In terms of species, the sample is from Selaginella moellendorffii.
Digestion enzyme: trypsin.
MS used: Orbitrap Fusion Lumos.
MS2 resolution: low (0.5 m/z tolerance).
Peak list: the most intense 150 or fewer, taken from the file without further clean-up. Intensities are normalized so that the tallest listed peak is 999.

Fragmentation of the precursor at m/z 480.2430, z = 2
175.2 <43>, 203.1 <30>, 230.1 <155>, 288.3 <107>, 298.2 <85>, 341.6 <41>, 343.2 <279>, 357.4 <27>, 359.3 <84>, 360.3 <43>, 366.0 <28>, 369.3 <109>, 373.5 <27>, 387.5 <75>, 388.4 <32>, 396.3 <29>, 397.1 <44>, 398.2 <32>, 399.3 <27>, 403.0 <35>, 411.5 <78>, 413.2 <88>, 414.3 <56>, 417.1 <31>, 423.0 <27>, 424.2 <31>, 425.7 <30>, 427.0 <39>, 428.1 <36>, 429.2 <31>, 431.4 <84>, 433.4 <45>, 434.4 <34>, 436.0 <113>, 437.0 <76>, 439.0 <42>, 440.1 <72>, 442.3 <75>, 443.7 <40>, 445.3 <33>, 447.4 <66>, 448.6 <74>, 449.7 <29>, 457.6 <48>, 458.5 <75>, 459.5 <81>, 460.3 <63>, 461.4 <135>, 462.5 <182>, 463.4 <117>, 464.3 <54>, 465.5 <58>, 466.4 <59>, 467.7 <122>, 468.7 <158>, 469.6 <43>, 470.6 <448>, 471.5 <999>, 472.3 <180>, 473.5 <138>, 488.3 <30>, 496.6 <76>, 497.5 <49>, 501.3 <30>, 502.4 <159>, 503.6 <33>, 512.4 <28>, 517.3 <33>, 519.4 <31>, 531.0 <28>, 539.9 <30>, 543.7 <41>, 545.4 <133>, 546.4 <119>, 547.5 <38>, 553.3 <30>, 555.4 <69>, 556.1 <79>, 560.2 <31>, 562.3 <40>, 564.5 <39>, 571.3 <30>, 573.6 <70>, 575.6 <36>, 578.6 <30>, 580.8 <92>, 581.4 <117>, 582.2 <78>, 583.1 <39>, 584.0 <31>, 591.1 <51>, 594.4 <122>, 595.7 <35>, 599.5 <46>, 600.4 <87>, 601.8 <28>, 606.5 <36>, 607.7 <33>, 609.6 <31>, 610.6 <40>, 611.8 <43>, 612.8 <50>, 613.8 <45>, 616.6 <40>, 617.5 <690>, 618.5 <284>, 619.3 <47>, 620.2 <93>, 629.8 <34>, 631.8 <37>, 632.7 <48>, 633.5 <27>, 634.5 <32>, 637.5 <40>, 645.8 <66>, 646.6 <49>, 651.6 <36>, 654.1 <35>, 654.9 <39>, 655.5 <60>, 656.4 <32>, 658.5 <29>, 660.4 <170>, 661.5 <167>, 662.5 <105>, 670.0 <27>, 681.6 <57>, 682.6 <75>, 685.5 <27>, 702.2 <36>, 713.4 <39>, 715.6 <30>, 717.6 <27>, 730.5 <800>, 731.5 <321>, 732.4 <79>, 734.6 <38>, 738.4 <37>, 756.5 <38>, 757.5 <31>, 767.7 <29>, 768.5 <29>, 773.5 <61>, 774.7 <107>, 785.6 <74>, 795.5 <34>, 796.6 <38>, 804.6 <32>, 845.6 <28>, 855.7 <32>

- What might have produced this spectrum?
  NDLDDVLR
Conf.: 99%

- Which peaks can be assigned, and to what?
  175.2: y1, 288.3: y2, 502.4: y4, 617.5: y5, 730.5: y6, 230.1: b2, 343.2: b3, 369.3: y3-H2O, 768.5: b7-NH3, 471.5: prec-H2O++, 503.6: y4 iso1, 618.5: y5 iso1, 731.5: y6 iso1

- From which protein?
  CASTOR/POLLUX/SYM8 ion channel conserved domain-containing protein (SELMODRAFT_86132, D8R678), residues 453 to 460.

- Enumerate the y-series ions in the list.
  y1, y2, y4, y5 and y6.

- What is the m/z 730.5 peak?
  m/z 730.5: y6, the last 6 residues (LDDVLR), charge 1+.

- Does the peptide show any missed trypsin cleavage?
  No, none.